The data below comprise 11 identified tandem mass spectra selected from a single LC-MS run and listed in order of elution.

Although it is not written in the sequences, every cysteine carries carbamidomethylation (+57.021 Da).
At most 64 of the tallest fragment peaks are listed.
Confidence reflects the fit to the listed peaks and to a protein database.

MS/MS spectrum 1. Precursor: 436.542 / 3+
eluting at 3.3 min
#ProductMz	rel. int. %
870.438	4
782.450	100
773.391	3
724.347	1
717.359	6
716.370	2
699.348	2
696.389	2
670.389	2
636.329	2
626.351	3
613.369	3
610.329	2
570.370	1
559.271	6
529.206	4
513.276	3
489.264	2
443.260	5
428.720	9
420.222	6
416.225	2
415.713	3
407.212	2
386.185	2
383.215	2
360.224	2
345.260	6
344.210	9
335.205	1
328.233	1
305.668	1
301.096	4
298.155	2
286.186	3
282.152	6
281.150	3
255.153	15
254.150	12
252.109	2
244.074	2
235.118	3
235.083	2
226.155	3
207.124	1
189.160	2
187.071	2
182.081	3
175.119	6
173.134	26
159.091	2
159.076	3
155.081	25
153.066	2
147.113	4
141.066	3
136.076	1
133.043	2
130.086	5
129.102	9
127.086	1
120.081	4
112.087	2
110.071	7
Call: GENHPHFEGGVK, probability 90%
Elemental formula: C57H82N18O18
Share of listed intensity explained: 13%
Bond coverage: 7 of 11
Assigned peaks: 110.071: immonium H | 120.081: immonium F | 129.102: y1-H2O | 130.086: y1-NH3 | 147.113: y1 | 159.076: a2 | 187.071: b2 | 360.224: y4 | 489.264: y5 | 636.329: y6 | 773.391: y7 | 870.438: y8

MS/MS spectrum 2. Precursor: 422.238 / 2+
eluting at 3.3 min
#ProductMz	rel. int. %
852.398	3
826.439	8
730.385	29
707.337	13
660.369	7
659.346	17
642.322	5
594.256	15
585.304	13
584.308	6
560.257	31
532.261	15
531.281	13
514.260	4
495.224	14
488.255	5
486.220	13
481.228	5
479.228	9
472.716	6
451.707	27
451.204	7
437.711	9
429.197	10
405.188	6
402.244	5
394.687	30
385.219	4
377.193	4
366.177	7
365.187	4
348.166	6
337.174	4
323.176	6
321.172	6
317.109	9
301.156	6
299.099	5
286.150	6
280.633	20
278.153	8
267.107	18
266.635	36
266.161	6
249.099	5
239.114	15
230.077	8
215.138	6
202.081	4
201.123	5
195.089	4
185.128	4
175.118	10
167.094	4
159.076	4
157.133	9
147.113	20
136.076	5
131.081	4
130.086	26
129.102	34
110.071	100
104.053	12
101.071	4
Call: IAQEVQR, probability 90%
Elemental formula: C35H62N12O12
Share of listed intensity explained: 15%
Bond coverage: 5 of 6
Assigned peaks: 101.071: immonium Q | 157.133: a2 | 175.118: y1 | 185.128: b2 | 286.150: y2-NH3 | 321.172: y5-H2O^2 | 385.219: y3-NH3 | 402.244: y3 | 514.260: y4-NH3 | 531.281: y4 | 642.322: y5-NH3 | 659.346: y5 | 730.385: y6

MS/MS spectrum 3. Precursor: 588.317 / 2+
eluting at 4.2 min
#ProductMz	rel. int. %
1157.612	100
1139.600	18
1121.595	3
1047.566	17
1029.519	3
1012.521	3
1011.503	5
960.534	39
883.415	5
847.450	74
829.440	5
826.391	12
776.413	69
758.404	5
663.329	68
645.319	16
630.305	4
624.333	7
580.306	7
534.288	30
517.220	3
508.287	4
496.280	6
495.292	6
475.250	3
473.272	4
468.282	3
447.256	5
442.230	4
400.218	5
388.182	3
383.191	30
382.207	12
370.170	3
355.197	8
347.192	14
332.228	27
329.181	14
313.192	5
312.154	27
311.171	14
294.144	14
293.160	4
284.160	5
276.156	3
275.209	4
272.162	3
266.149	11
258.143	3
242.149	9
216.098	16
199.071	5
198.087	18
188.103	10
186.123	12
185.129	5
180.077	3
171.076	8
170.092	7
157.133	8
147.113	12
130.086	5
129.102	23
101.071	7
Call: QSLAIESDGKK, probability 99%
Elemental formula: C49H86N14O19
Share of listed intensity explained: 71%
Bond coverage: 10 of 10
Assigned peaks: 101.071: a1 | 129.102: y1-H2O | 130.086: y1-NH3 | 147.113: y1 | 157.133: internal-LA-CO | 185.129: internal-LA | 186.123: internal-GK | 188.103: a2 | 198.087: b2-H2O | 199.071: b2-NH3 | 216.098: b2 | 272.162: internal-SLA | 275.209: y2 | 311.171: b3-H2O | 312.154: b3-NH3 | 329.181: b3 | 332.228: y3 | 382.207: b4-H2O | 383.191: b4-NH3 | 388.182: internal-SDGK | 400.218: b4 | 447.256: y4 | 495.292: b5-H2O | 496.280: b5-NH3 | 534.288: y5 | 624.333: b6-H2O | 645.319: y6-H2O | 663.329: y6 | 758.404: y7-H2O | 776.413: y7 | 826.391: b8-H2O | 829.440: y8-H2O | 847.450: y8 | 883.415: b9-H2O | 960.534: y9 | 1011.503: b10-H2O | 1029.519: b10 | 1047.566: y10

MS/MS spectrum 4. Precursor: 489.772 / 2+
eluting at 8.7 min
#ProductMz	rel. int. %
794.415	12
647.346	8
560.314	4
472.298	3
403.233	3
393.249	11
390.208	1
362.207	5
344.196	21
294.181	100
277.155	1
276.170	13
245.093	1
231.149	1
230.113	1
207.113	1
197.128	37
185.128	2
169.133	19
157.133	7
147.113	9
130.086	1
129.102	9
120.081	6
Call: AIFSGISQR, probability 90%
Elemental formula: C43H71N13O13
Share of listed intensity explained: 14%
Bond coverage: 4 of 8
Assigned peaks: 120.081: immonium F | 157.133: a2 | 185.128: b2 | 390.208: y3 | 560.314: y5 | 647.346: y6 | 794.415: y7

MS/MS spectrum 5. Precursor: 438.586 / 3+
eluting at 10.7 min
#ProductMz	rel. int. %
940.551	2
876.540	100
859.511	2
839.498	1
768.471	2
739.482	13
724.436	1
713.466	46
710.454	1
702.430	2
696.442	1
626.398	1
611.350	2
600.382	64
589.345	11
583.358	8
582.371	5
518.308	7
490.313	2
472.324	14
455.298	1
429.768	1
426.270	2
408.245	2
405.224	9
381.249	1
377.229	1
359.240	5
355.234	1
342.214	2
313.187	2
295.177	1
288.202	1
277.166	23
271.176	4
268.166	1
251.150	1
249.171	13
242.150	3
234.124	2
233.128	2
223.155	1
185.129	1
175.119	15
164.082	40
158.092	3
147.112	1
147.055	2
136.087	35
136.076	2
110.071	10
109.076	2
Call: IPYTELSHIIK, probability 90%
Elemental formula: C62H100N14O17
Share of listed intensity explained: 4%
Bond coverage: 4 of 10
Assigned peaks: 110.071: immonium H | 136.076: immonium Y | 147.112: y1 | 710.454: y6 | 839.498: y7 | 940.551: y8

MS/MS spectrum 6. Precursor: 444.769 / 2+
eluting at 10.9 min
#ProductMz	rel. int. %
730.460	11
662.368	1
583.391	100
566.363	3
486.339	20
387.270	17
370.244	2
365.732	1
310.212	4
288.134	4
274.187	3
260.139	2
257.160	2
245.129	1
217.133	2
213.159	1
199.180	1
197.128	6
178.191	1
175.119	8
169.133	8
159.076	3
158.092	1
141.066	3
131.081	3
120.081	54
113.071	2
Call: GTFPVLVR, probability 99%
Elemental formula: C42H69N11O10
Share of listed intensity explained: 97%
Bond coverage: 6 of 7
Assigned peaks: 120.081: immonium F | 131.081: a2 | 141.066: b2-H2O | 158.092: y1-NH3 | 159.076: b2 | 169.133: internal-PV-CO | 175.119: y1 | 197.128: internal-PV | 213.159: internal-VL | 217.133: internal-FP-CO | 245.129: internal-FP | 257.160: y2-NH3 | 274.187: y2 | 288.134: b3-H2O | 310.212: internal-PVL | 365.732: y6^2 | 370.244: y3-NH3 | 387.270: y3 | 486.339: y4 | 566.363: y5-NH3 | 583.391: y5 | 730.460: y6

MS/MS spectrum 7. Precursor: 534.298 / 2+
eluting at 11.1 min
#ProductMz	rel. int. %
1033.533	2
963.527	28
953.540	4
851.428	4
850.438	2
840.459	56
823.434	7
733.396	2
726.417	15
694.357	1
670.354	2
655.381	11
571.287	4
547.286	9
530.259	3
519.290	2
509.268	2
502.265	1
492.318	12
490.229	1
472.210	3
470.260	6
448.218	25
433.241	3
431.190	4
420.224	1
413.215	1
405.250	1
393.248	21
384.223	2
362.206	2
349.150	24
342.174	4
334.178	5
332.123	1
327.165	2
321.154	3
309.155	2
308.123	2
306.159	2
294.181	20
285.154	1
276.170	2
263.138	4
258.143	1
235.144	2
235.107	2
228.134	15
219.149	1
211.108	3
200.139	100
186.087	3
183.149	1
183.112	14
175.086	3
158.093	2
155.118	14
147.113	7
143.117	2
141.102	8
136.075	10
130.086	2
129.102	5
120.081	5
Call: NINAYVVFK, probability 99%
Elemental formula: C51H78N12O13
Share of listed intensity explained: 72%
Bond coverage: 8 of 8
Assigned peaks: 120.081: immonium F | 129.102: y1-H2O | 130.086: y1-NH3 | 136.075: immonium Y | 147.113: y1 | 158.093: internal-NA-CO | 186.087: internal-NA | 200.139: a2 | 211.108: b2-NH3 | 228.134: b2 | 235.107: internal-AY | 235.144: internal-YV-CO | 263.138: internal-YV | 276.170: y2-H2O | 294.181: y2 | 342.174: b3 | 349.150: internal-NAY | 362.206: internal-YVV | 393.248: y3 | 413.215: b4 | 433.241: internal-AYVV | 448.218: internal-NAYV | 492.318: y4 | 655.381: y5 | 726.417: y6 | 823.434: y7-NH3 | 840.459: y7 | 953.540: y8

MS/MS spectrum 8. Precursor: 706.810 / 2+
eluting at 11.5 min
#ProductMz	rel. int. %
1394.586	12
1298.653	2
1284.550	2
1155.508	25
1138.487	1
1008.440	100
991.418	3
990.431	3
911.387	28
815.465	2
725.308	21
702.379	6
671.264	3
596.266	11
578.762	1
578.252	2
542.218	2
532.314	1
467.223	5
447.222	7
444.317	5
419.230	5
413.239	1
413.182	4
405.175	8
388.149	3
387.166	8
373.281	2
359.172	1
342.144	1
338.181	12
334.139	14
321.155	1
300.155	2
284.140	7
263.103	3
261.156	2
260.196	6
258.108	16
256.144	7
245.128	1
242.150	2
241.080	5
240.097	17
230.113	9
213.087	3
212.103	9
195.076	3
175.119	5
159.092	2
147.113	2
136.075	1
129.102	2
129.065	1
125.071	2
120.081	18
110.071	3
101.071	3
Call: QEFPWEEEYR, probability 99%
Elemental formula: C65H85N15O21
Share of listed intensity explained: 76%
Bond coverage: 9 of 9
Assigned peaks: 101.071: a1 | 120.081: immonium F | 136.075: immonium Y | 159.092: immonium W | 175.119: y1 | 230.113: a2 | 240.097: b2-H2O | 241.080: b2-NH3 | 245.128: internal-FP | 256.144: internal-PW-CO | 258.108: b2 | 284.140: internal-PW | 321.155: y2-NH3 | 338.181: y2 | 387.166: b3-H2O | 388.149: b3-NH3 | 405.175: b3 | 413.182: internal-PWE | 467.223: y3 | 578.252: y8^2 | 596.266: y4 | 671.264: internal-PWEEE | 725.308: y5 | 911.387: y6 | 990.431: y7-H2O | 991.418: y7-NH3 | 1008.440: y7 | 1138.487: y8-NH3 | 1155.508: y8 | 1284.550: y9

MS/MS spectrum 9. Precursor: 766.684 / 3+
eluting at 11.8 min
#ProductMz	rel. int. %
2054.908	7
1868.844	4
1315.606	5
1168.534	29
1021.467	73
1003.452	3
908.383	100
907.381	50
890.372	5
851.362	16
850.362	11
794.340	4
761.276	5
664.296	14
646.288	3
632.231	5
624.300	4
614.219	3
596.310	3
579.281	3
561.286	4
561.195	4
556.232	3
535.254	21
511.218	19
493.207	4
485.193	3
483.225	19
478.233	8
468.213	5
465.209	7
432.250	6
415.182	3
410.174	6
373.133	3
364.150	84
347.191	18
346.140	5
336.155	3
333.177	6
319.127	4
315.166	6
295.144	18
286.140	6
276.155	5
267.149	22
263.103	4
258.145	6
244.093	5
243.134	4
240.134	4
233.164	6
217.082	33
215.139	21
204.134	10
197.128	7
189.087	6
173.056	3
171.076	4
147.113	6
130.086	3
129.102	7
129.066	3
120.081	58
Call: ANAHGFIMELQDGYSTETGEK, probability 90%
Elemental formula: C98H148N26O36S
Share of listed intensity explained: 23%
Bond coverage: 6 of 20
Assigned peaks: 120.081: immonium F | 129.102: y1-H2O | 130.086: y1-NH3 | 147.113: y1 | 258.145: y2-H2O | 276.155: y2 | 315.166: y3-H2O | 333.177: y3 | 664.296: b12^2 | 794.340: y14^2 | 1003.452: b19-NH3^2 | 1021.467: y18^2

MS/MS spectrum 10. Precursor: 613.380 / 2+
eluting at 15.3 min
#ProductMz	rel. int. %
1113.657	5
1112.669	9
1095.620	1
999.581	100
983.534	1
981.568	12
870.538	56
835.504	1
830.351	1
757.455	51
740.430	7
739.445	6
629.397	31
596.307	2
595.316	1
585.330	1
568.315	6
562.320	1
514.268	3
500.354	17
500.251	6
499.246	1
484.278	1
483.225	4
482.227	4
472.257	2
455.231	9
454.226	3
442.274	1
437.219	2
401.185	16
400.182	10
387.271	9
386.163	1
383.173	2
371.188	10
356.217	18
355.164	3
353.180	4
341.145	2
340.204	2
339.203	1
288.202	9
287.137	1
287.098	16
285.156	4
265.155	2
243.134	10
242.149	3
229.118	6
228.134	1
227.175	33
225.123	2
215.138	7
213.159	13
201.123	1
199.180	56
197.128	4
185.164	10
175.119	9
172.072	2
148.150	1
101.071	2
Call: LLELQELVLR, probability 99%
Elemental formula: C56H100N14O16
Share of listed intensity explained: 76%
Bond coverage: 9 of 9
Assigned peaks: 101.071: immonium Q | 175.119: y1 | 185.164: internal-LV-CO | 199.180: a2 | 213.159: internal-LV | 215.138: internal-LE-CO | 225.123: internal-LE-H2O | 227.175: b2 | 242.149: internal-LQ | 243.134: internal-LE | 288.202: y2 | 356.217: b3 | 387.271: y3 | 484.278: internal-LELQ | 500.354: y4 | 629.397: y5 | 739.445: y6-H2O | 740.430: y6-NH3 | 757.455: y6 | 870.538: y7 | 981.568: y8-H2O | 999.581: y8 | 1112.669: y9

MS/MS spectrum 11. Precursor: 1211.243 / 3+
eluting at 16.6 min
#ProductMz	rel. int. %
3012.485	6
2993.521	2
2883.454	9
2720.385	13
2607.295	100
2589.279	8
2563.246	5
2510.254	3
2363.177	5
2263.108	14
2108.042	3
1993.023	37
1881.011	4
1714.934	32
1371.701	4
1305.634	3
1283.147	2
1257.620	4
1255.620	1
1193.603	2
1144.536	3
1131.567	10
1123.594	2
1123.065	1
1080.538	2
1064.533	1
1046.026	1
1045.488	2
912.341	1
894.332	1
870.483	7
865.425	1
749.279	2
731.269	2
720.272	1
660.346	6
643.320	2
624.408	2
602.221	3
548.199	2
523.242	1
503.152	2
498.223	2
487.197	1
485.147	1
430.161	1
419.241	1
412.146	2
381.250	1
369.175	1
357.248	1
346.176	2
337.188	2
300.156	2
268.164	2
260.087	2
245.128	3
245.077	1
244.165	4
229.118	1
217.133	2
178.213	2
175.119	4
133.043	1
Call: DGSCTVEYIPFTPGDYDVNITFGGRPIPGSPFR, probability 90%
Elemental formula: C164H239N41O51S
Share of listed intensity explained: 77%
Bond coverage: 15 of 32
Assigned peaks: 133.043: immonium C(cam) | 175.119: y1 | 229.118: internal-VE | 245.128: y4-NH3^2 | 260.087: b3 | 268.164: internal-IPG | 346.176: internal-PFT | 419.241: y3 | 503.152: b5-H2O | 548.199: internal-PGDYD | 602.221: b6-H2O | 643.320: y6-NH3 | 660.346: y6 | 731.269: b7-H2O | 749.279: b7 | 870.483: y8 | 894.332: b8-H2O | 912.341: b8 | 1046.026: y19-NH3^2 | 1123.065: y21-NH3^2 | 1123.594: y11-NH3 | 1131.567: y21^2 | 1255.620: y23^2 | 1714.934: y16 | 1993.023: y18 | 2108.042: y19 | 2363.177: y22 | 2510.254: y23 | 2589.279: y24-H2O | 2607.295: y24 | 2720.385: y25 | 2883.454: y26 | 3012.485: y27

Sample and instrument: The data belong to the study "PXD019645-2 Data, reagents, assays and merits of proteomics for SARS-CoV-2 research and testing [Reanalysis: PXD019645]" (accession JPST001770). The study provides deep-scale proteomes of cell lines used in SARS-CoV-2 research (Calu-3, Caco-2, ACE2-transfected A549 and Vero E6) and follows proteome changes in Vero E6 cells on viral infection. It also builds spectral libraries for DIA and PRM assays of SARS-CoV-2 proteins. Cell line proteomes, deep-scale with peptide fractionation; LC-MS/MS on an Orbitrap Fusion Lumos; reanalysed with MaxQuant. Protease for the digest: trypsin. These spectra were measured on Orbitrap Fusion Lumos.